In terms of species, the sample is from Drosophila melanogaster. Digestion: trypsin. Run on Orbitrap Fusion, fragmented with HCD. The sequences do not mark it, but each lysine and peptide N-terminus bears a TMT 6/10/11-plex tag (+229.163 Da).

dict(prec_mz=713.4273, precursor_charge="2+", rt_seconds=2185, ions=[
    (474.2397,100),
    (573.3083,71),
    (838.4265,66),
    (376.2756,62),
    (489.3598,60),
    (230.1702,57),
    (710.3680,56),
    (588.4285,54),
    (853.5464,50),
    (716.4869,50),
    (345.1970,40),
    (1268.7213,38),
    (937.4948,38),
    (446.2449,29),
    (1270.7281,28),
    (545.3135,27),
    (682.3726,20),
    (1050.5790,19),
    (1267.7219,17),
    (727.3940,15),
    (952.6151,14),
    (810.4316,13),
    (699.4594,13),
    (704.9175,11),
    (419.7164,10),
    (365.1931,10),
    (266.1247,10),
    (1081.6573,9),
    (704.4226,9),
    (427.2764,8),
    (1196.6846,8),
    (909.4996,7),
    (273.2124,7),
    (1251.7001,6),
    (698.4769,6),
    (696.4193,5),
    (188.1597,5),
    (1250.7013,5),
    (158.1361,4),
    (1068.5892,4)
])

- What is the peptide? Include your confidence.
  DEVHQVLK
Match probability: 0.99

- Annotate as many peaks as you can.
  230.17 (tag ion) | 266.12 (int. HQ) | 345.20 (b(1)+) | 365.19 (int. VHQ) | 376.28 (y(1)+) | 419.72 (b(5)++) | 427.28 (y(5)++) | 446.24 (a(2)+) | 474.24 (b(2)+) | 489.36 (y(2)+) | 545.31 (a(3)+) | 573.31 (b(3)+) | 588.43 (y(3)+) | 682.37 (a(4)+) | 698.48 (y(4)-H2O+) | 699.46 (y(4)-NH3+) | 704.42 (precursor-H2O++) | 704.92 (precursor-NH3++) | 710.37 (b(4)+) | 716.49 (y(4)+) | 810.43 (a(5)+) | 838.43 (b(5)+) | 853.55 (y(5)+) | 909.50 (a(6)+) | 937.49 (b(6)+) | 952.62 (y(6)+) | 1050.58 (b(7)+) | 1081.66 (y(7)+)

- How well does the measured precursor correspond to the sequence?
  The mass error is +0.5 ppm, as the calculated m/z is 713.4269.